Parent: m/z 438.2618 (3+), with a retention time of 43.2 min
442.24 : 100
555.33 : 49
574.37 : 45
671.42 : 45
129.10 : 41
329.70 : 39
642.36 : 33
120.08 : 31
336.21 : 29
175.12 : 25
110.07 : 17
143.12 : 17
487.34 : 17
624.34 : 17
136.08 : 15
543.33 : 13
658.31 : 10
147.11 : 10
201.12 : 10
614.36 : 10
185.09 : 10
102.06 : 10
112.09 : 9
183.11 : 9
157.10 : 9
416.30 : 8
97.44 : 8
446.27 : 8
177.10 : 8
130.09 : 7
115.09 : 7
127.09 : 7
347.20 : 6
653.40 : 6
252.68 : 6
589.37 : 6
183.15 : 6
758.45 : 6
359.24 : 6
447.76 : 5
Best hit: [Carbamidomethyl]-RIDISPSALRK
Estimated probability: 0.50
Could also be: RID[Carbamidomethyl]ISPSALRK, probability 0.15; none of these, probability 0.35
Peak labels, taking the likeliest candidate:
| m/z | ion |
|---|---|
| 112.09 | immonium R-17 |
| 129.10 | y1-18 |
| 130.09 | y1-17 |
| 147.11 | y1 |
| 157.10 | internal SP-28 |
| 183.11 | internal IS-18 |
| 185.09 | internal SP |
| 201.12 | internal IS |
| 336.21 | y6^2 |
| 416.30 | y3 |
| 442.24 | b3 |
| 487.34 | y4 |
| 555.33 | b4 |
| 574.37 | y5 |
| 614.36 | a5 |
| 624.34 | b5-18 |
| 642.36 | b5 |
| 653.40 | y6-18 |
| 671.42 | y6 |
| 758.45 | y7 |

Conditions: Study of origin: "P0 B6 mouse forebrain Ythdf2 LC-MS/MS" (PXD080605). The specimen is from Mus musculus. The sample: strain: C57BL/6; material: forebrain; time: postnatal day 0; genotype: Mettl14 conditional knockout (Nestin-Cre); treatment: Ythdf2 antibody pull-down; extract: co-immunoprecipitation, in-gel digest. Digestion was done with trypsin. The spectra come from Q Exactive Plus, and fragmentation was by HCD.